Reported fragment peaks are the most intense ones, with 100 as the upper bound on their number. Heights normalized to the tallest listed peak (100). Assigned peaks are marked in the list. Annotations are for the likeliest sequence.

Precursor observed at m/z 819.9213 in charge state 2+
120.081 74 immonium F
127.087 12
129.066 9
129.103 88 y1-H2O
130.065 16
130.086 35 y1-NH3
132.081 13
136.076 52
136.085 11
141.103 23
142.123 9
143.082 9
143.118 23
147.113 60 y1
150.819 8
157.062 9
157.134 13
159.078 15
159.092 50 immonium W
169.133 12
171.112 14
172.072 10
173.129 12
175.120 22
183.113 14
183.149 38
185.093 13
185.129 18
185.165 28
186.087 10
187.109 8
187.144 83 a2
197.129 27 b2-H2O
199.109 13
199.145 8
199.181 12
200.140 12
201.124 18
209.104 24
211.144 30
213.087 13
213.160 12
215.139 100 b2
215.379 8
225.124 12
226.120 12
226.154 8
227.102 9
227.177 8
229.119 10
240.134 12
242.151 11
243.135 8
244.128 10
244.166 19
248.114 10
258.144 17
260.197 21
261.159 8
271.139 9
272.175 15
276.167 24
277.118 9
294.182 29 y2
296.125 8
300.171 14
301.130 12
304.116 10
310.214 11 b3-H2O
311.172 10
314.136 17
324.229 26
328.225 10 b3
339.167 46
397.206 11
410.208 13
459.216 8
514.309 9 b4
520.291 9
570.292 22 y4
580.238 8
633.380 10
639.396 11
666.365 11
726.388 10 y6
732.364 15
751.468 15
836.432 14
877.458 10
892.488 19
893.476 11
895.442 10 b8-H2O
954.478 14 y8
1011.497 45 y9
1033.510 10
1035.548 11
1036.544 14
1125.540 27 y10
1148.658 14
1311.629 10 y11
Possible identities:
1) TIIWNGPMGVFEFK [0.99]
Mods: none | Chemical formula: C79H115N17O19S | Cleavages seen: 9 of 13 | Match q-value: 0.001

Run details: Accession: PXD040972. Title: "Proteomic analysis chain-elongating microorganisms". Conditions of this sample: organism: Clostridium kluyveri-dominated enrichment culture; material: cell pellet; medium: mineral medium. The proteins underwent trypsin digestion. Spectra were acquired by HCD fragmentation; the instrument was Q Exactive.